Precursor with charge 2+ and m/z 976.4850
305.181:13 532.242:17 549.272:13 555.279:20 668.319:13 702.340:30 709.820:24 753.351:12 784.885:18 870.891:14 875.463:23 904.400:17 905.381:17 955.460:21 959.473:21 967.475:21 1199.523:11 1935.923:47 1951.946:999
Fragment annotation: {"305.18": "y3", "532.24": "b5-NH3", "549.27": "b5", "555.28": "y5", "702.34": "y13++", "967.48": "p-H2O++", "1199.52": "b11", "1951.95": "p"}
Top hit: LNGTYPTHEGEVVSYGTK
Match confidence: low, 60%
Observed mass: 1950.955 Da

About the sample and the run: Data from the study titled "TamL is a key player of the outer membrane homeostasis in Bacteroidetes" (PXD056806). The sample comes from Flavobacterium johnsoniae. Experimental condition: medium: CYE medium. The protease here was trypsin. Instrument of acquisition: timsTOF Pro.